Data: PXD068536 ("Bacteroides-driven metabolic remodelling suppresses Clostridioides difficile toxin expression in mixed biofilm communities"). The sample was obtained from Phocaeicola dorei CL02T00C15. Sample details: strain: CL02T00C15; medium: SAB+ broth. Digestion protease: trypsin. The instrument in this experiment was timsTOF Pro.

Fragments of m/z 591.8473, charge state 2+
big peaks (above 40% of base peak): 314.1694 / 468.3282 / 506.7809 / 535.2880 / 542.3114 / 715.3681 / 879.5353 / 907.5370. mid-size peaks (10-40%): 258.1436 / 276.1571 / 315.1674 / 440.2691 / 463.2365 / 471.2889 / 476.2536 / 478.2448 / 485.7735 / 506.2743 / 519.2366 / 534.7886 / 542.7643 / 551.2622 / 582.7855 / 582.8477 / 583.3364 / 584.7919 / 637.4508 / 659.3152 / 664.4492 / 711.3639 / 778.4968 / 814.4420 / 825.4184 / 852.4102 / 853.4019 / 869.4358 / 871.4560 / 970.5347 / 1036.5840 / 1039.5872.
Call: VLVRPVGGEEK (99%)
Molecular formula: C52H91N15O16
Calculated mass: 1181.6768 Da
Precursor mass error: +2.7 ppm
Matched intensity: 44%
Bonds covered: 8 of 10
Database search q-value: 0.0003
Explained peaks: 276.1571 y(2) | 519.2366 y(5) | 715.3681 y(7) | 871.4560 y(8) | 970.5347 y(9) | 485.7735 y(9)++ | 542.3114 y(10)++ | 468.3282 b(4) | 664.4492 b(6) | 778.4968 b(8) | 907.5370 b(9) | 1036.5840 b(10) | 258.1436 y(2)-H2O | 582.8477 precursor-H2O++ | 583.3364 precursor-NH3++